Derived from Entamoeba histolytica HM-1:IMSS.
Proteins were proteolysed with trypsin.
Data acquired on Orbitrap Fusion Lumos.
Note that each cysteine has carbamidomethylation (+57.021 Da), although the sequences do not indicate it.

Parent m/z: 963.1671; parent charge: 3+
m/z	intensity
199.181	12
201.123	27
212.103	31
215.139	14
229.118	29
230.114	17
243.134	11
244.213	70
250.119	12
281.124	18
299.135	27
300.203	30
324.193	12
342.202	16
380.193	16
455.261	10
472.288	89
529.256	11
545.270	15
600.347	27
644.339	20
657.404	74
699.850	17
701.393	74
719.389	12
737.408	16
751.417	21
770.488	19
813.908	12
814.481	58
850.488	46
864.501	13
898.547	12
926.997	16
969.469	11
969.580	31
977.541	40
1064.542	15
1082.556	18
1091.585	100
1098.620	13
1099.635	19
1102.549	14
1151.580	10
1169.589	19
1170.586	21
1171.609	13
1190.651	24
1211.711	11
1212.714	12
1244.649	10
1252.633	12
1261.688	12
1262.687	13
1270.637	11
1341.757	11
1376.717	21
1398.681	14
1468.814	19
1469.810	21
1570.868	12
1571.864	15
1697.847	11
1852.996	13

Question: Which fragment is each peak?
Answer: y4 = 472.29, y5 = 600.35, y6 = 701.39, y7 = 814.48, y8 = 977.54, y9 = 1091.59, y10 = 1190.65, y11 = 1261.69, y12 = 1376.72, b2 = 229.12, b3 = 342.20, b8 = 969.47, b9 = 1082.56, b10 = 1169.59, b11 = 1270.64, b12(2+) = 699.85, b14(2+) = 813.91, b15 = 1697.85, y4-NH3 = 455.26, b3-H2O = 324.19, b9-H2O = 1064.54, b10-H2O = 1151.58, b11-H2O = 1252.63, a2 = 201.12, int. TQ-H2O = 212.10, int. LT = 215.14, int. TQ = 230.11, int. EL = 243.13, b10 isotope = 1170.59, y11 isotope = 1262.69

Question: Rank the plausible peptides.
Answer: EVIM[Oxidation]ELTHISTQLDAVNYLTQPTVR, 99%

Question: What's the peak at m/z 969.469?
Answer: m/z 969.469 is assigned as b8, that is, the first 8 residues (EVIMELTH), charge 1+.

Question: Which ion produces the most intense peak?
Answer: m/z 1091.585 corresponds to y9, i.e. the last 9 residues (NYLTQPTVR), charge 1+.